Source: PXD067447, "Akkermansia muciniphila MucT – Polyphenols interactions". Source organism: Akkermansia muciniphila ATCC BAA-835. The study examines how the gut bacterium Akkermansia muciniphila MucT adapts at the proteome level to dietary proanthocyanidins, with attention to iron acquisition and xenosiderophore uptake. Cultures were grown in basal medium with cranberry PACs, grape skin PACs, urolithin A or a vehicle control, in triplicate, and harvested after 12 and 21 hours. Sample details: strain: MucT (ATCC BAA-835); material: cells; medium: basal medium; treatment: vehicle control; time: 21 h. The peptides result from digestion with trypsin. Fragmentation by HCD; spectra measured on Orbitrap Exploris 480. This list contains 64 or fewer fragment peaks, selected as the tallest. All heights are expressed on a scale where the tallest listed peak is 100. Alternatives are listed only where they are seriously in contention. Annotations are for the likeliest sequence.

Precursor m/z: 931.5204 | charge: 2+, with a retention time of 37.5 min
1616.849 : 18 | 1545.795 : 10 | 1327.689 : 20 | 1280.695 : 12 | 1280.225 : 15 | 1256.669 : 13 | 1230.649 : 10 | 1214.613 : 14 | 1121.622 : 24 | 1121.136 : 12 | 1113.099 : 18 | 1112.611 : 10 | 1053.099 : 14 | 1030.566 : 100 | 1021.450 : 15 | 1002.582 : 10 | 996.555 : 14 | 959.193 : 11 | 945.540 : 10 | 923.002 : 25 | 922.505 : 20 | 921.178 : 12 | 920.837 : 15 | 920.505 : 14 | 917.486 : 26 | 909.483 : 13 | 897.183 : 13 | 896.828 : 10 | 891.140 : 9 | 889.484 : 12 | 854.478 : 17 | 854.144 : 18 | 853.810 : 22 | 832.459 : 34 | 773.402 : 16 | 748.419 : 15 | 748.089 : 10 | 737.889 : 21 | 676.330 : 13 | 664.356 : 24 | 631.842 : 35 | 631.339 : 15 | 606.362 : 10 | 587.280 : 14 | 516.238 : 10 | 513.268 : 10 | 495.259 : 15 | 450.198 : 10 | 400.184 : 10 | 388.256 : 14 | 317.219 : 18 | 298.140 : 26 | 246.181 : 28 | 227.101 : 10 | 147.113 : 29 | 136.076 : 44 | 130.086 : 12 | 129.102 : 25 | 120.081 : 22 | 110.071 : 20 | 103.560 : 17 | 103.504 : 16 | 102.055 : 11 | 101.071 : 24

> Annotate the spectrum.
147.11 [y1 +K]; 246.18 [y2 +V]; 317.22 [y3 +A]; 388.26 [y4 +A]; 606.36 [y6 +AF]; 832.46 [y8 +PE]; 945.54 [y9 +L]; 917.49 [b7]; 1030.57 [b8 +L]; 1256.67 [b10 +PE]; 1327.69 [b11 +A]; 664.36 [b11++]; 737.89 [b12++ +F]; 1545.80 [b13 +A]; 773.40 [b13++]; 1616.85 [b14 +A]; 129.10 [y1-H2O]; 130.09 [y1-NH3]; 102.06 [a1]; 889.48 [a7]; 922.51 [precursor-H2O++]; 923.00 [precursor-NH3++]; 227.10 [internal PE]; 298.14 [internal PEA]; 587.28 [internal PEAFAA]; 101.07 [imm. Q]; 120.08 [imm. F]; 136.08 [imm. Y]

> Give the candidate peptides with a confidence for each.
ERYLNQILPEAFAAVK (confidence 0.90)

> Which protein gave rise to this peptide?
Protein translocase subunit SecA (secA, B2UPV6), residues 126 to 141.

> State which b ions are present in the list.
b7, b8, b10, b11, b12, b13 and b14.

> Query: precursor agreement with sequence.
Calculated m/z 931.5122 implies an error of +8.8 ppm.

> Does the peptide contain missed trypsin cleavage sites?
1 missed, following R2.